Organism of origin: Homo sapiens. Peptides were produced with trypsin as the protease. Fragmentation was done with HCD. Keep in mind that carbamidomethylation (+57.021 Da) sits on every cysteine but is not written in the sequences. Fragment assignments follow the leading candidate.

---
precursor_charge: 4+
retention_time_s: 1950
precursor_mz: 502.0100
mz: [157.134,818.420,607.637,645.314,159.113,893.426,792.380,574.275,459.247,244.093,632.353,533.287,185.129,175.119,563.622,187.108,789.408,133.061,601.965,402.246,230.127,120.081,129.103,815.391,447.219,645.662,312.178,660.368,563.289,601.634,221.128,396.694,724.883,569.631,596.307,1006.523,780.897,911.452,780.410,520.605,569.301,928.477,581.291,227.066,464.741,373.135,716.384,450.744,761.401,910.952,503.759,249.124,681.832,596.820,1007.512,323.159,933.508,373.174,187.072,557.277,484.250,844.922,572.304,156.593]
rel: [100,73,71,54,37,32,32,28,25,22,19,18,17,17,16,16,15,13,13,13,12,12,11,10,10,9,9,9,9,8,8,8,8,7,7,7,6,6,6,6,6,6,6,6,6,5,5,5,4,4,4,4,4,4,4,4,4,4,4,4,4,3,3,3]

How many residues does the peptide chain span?
17 residues.

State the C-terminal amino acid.
R, arginine.

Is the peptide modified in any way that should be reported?
None.

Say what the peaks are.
[(157.13, "a2"), (607.64, "y15(3+)"), (645.31, "y5"), (893.43, "y7"), (792.38, "y6"), (574.28, "y4"), (459.25, "y3"), (244.09, "int DQ"), (185.13, "b2"), (175.12, "y1"), (789.41, "y13(2+)"), (230.13, "y3(2+)"), (120.08, "immonium F"), (447.22, "y7(2+)"), (312.18, "y2"), (660.37, "y11(2+)"), (221.13, "int TF-CO"), (396.69, "y6(2+)"), (724.88, "y12(2+)"), (569.63, "y14(3+)+i"), (1006.52, "y8"), (780.90, "y13-NH3(2+)"), (911.45, "y15(2+)+i"), (780.41, "y13-H2O(2+)"), (569.30, "y14(3+)"), (373.14, "int DQE"), (716.38, "b13(2+)"), (910.95, "y15(2+)"), (503.76, "y8(2+)"), (249.12, "int TF"), (323.16, "y5(2+)"), (187.07, "int AD"), (484.25, "y16(4+)"), (844.92, "y14-NH3(2+)"), (156.59, "y2(2+)")]

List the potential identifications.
{"AIDQEEKGKITFADFHR": "99%"}